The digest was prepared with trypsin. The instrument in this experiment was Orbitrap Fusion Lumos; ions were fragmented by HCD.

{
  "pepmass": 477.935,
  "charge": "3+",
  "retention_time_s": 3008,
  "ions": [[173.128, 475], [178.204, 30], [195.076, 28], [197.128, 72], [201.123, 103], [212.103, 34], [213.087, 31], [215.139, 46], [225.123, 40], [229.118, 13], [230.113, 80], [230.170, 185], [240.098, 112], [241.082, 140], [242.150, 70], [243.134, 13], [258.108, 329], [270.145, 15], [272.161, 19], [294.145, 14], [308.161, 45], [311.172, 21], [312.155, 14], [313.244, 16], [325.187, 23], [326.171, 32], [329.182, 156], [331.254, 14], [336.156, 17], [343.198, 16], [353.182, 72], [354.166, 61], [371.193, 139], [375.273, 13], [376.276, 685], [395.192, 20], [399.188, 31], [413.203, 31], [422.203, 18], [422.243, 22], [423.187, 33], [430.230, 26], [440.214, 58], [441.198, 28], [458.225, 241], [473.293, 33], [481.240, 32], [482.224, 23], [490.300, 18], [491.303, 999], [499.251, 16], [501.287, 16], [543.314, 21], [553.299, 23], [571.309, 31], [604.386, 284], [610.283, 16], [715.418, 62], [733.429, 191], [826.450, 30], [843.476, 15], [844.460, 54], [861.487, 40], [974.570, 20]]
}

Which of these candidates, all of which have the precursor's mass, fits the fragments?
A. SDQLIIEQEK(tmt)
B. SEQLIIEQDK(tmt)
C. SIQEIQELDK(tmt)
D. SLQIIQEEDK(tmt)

Choice C, SIQEIQELDK(tmt).

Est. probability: 99%
Peak identities:
376.276,y1+
491.303,y2+
604.386,y3+
733.429,y4+
861.487,y5+
974.570,y6+
201.123,b2+
329.182,b3+
458.225,b4+
571.309,b5+
473.293,y2-H2O+
715.418,y4-H2O+
843.476,y5-H2O+
844.460,y5-NH3+
422.243,y5-H2O++
311.172,b3-H2O+
312.155,b3-NH3+
440.214,b4-H2O+
441.198,b4-NH3+
553.299,b5-H2O+
173.128,a2+
430.230,a4+
543.314,a5+
215.139,internal EI-CO
225.123,internal EI-H2O
229.118,internal LD
230.113,internal QE-CO
240.098,internal QE-H2O
242.150,internal IQ
243.134,internal EI
258.108,internal QE
353.182,internal IQE-H2O
371.193,internal IQE
499.251,internal QEIQ
230.170,cleaved tag